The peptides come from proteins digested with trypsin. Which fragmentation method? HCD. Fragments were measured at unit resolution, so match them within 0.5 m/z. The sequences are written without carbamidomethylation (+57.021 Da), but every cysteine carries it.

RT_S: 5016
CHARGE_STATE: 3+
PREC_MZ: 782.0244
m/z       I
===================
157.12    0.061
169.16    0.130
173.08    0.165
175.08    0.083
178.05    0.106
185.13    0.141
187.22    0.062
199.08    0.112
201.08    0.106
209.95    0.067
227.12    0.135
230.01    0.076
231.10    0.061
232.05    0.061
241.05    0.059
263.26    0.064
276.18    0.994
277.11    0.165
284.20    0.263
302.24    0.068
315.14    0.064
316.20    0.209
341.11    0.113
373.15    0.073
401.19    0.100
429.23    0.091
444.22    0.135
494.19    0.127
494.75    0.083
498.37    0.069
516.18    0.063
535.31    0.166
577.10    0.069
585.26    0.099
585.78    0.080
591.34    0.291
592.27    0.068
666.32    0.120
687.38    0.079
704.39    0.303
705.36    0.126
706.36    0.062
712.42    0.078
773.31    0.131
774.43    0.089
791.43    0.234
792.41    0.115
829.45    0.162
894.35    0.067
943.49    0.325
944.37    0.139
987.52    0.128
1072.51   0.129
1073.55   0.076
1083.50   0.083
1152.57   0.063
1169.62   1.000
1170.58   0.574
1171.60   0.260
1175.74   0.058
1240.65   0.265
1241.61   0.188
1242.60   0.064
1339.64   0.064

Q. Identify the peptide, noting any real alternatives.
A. CDPAFLSITVAPENYMGSDTR (0.99)

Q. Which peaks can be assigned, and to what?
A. y1 +R 175.08, y5 535.31, y6 +M 666.32, y7 +Y 829.45, y8 +N 943.49, y9 +E 1072.51, y10 +P 1169.62, y10++ 585.26, y11 +A 1240.65, y12 +V 1339.64, b3 +CDP 373.15, b4 +A 444.22, b5 +F 591.34, b6 +L 704.39, b7 +S 791.43, b11 1175.74, y1-H2O 157.12, y10-NH3 1152.57, b6-NH3 687.38, b7-H2O 773.31, b9-H2O 987.52, b2 or y2 276.18, b5 isotope 592.27, b6 isotope 705.36, b7 isotope 792.41, y8 isotope 944.37, y9 isotope 1073.55, y10 isotope 1170.58, y11 isotope 1241.61

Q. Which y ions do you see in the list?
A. y1, y5, y6, y7, y8, y9, y10, y11 and y12.